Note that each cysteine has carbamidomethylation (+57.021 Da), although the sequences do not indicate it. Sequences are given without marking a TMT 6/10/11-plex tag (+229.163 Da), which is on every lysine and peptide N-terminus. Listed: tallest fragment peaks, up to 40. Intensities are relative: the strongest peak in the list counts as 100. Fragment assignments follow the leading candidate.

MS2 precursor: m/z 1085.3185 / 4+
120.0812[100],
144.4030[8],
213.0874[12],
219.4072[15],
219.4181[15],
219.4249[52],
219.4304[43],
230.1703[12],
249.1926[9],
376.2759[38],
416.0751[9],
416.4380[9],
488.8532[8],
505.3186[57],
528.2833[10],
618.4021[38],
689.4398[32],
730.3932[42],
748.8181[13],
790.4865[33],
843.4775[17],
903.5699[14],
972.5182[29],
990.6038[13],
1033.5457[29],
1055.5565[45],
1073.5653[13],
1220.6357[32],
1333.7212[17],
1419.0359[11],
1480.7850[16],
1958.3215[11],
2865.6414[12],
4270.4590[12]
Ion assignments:
  120.0812 imm F
  230.1703 cleaved tag
  376.2759 y(1)
  505.3186 y(2)
  618.4021 y(3)
  689.4398 y(4)
  730.3932 b(5)
  790.4865 y(5)
  843.4775 b(6)
  903.5699 y(6)
  972.5182 b(7)
  990.6038 y(7)
  1055.5565 b(8)-H2O
  1073.5653 b(8)
  1220.6357 b(9)
  1333.7212 b(10)
  1480.7850 b(11)
Candidate: SLEGNLETFLFPGTENQELVSSLQENLESLTALEK
P(correct): 90%
Precursor error: -2.8 ppm | Intensity explained: 66% | Protein match: Nestin (NES, P48681) | Residues: 638-672 | Organism: Homo sapiens | Measured neutral mass: 4337.245 Da | Order taken from the database: S1-N5, P12-E28

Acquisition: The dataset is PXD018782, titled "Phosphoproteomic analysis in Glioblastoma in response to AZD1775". The sample is from Homo sapiens. Digestion protease: trypsin. Fragmentation by HCD.